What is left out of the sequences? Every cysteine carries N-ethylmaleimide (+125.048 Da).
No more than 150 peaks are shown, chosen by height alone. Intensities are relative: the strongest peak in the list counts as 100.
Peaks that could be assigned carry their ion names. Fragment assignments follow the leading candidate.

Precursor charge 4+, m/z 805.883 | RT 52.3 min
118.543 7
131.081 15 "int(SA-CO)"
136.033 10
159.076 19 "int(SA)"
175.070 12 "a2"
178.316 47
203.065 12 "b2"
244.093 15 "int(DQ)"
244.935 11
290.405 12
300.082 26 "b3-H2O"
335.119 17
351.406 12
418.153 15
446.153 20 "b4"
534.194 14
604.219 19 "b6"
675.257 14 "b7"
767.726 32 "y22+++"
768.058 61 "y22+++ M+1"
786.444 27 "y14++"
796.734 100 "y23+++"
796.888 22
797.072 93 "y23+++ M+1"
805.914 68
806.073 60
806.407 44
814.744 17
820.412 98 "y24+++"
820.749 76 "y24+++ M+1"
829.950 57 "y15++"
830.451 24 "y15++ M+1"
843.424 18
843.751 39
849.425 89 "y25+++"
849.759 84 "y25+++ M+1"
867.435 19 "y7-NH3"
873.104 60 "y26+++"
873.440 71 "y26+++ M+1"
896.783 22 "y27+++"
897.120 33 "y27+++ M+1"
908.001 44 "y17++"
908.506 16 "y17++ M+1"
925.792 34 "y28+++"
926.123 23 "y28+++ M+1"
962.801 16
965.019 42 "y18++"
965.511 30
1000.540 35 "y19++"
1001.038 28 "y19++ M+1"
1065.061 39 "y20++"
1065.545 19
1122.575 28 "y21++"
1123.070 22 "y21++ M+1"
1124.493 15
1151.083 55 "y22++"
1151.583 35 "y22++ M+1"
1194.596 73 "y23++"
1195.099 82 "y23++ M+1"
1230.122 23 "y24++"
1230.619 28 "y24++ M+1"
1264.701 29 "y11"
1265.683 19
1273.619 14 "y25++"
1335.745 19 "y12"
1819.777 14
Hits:
1. DSDQSAASASGDEANGVSHVAPVLARPTYGYK, 99%
Molecular formula: C136H210N40O51
Bonds covered: 17 of 31
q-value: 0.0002
Organism: Rhodotorula toruloides
Precursor neutral mass: 3219.503 Da

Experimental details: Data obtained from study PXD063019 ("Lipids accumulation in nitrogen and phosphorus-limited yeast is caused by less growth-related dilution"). Organisms in this study: Yarrowia lipolytica and Rhodotorula toruloides. Sample conditions: strain: IFO0880; material: cells; method: label-free data-dependent acquisition, Orbitrap Fusion Lumos. The sample was digested using trypsin. Fragmentation by HCD.